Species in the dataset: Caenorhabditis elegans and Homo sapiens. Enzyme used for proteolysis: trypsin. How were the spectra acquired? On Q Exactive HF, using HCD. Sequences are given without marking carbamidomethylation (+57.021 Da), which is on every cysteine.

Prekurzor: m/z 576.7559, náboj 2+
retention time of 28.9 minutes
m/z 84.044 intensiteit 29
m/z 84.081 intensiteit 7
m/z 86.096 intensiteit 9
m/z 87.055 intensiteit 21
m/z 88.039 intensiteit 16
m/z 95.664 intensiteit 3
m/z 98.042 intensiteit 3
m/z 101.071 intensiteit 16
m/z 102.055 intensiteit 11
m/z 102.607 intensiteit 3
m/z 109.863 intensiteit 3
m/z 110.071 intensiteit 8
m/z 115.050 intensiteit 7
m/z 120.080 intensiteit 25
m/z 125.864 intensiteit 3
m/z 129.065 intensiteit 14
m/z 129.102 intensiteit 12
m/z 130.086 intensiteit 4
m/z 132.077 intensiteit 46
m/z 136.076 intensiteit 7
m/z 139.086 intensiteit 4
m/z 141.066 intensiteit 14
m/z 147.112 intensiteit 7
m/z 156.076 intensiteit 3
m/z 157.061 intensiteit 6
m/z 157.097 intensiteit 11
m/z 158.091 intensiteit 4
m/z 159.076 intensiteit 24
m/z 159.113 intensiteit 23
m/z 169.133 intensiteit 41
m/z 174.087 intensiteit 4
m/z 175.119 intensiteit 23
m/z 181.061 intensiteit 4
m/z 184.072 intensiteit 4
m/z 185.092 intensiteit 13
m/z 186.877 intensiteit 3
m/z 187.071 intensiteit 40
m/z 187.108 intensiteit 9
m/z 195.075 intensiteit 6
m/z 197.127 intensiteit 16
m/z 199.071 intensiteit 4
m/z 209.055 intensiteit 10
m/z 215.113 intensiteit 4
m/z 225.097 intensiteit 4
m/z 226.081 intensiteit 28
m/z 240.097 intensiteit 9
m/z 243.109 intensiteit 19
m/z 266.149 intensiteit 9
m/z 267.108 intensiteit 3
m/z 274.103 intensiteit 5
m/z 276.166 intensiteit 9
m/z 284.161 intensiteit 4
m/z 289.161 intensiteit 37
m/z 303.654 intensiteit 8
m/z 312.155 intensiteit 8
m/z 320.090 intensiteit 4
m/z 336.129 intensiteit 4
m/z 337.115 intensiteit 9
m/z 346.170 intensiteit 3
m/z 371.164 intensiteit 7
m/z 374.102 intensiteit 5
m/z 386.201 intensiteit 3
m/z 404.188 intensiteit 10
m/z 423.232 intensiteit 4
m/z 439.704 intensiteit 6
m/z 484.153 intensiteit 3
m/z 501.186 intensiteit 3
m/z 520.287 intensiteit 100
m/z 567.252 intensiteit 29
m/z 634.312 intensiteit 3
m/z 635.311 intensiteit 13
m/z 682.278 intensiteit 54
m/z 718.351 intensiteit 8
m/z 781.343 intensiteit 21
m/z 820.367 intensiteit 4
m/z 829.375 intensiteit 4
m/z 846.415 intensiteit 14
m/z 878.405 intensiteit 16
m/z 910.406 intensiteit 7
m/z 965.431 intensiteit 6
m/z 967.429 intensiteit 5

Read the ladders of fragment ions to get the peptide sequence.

The precursor has m/z 576.7559 and charge 2+, which gives a neutral mass of 1151.497 Da.

y ions read from the C-terminal end; the starting point is water plus a proton (19.018):
y1 175.119: +156.101 = R
y2 276.166: +101.047 = T
y3 423.232: +147.066 = F
y4 520.287: +97.055 = P
y5 635.311: +115.024 = D
y7 910.406: +275.095 = a mass that would fit M(+15.99) + Q
From the last y ion to the intact peptide (MH+): 242.10 = a mass that would fit N + Q

b ladder from the N-terminus, baseline proton = 1.007:
b2 243.109: +242.102 = a mass that would fit N + Q
b3 371.164: +128.055 = Q

Between the cleavages of b 371.164 and y 635.311, by the precursor mass: 147.04 = M(+15.99)

Sequence with mass gaps: [242.102 Da]QM(+15.99)DPFTR.

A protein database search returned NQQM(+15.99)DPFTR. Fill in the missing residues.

The gap of 242.102 is NQ, calculated 242.102.
Whole peptide: calculated 1151.503 Da, measured 1151.497.

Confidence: 0.95
What each peak is: Imm-Q-NH3 = 84.04, a1 = 87.06, Imm-D = 88.04, Imm-Q = 101.07, Imm-F = 120.08, y1-NH3 = 158.09, y1 = 175.12, a2 = 215.11, b2-H2O = 225.10, b2-NH3 = 226.08, b2 = 243.11, y2 = 276.17, b3 = 371.16, y3 = 423.23, y4 = 520.29, y5 = 635.31, y6-CH4SO = 718.35, y7 = 910.41
Likely interfering peptide: GESPVDYDGGR/2 at m/z 576.25, with b2 = 187.07, b3 = 274.10, y3 = 289.16, y4 = 404.19, y5 = 567.25, y6 = 682.28, y7 = 781.34, y9 = 965.43